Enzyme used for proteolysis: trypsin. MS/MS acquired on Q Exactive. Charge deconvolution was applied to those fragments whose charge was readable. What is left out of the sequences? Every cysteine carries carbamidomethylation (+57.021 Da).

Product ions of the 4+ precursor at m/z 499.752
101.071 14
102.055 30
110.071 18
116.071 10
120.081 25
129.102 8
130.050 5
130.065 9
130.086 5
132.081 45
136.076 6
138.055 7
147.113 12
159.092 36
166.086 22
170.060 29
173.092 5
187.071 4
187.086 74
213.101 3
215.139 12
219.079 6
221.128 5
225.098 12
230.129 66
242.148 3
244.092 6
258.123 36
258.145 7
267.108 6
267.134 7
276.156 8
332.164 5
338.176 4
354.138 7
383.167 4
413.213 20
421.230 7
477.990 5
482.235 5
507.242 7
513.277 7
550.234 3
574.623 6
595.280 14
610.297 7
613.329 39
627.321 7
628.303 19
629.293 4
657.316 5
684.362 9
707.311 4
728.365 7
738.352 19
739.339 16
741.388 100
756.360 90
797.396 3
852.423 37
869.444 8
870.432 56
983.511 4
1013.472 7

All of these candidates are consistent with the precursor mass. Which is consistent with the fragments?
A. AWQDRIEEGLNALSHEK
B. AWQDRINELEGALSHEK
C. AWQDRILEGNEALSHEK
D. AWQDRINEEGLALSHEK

AWQDRINELEGALSHEK, choice B. A count of matched b and y ions gives 7 for A, 13 for B, 7 for C and 10 for D.

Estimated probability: 99%
Identified fragments:
- 101.071: imm(Q)
- 102.055: imm(E)
- 110.071: imm(H)
- 129.102: y1-H2O+
- 130.086: y1-NH3+
- 147.113: y1+
- 159.092: imm(W)
- 187.071: EG internal
- 225.098: SH internal
- 230.129: a2+
- 242.148: GAL internal
- 244.092: QD internal
- 258.123: b2+
- 258.145: y2-H2O+
- 267.108: HE internal
- 276.156: y2+
- 354.138: SHE internal
- 413.213: y3+
- 482.235: y4-H2O+
- 507.242: b8++
- 513.277: QDRI internal
- 613.329: y5+
- 628.303: b10++
- 657.316: b5+
- 684.362: y6+
- 741.388: y7+
- 797.396: y14-NH3++
- 852.423: y8-H2O+
- 870.432: y8+
- 983.511: y9+
- 1013.472: b8+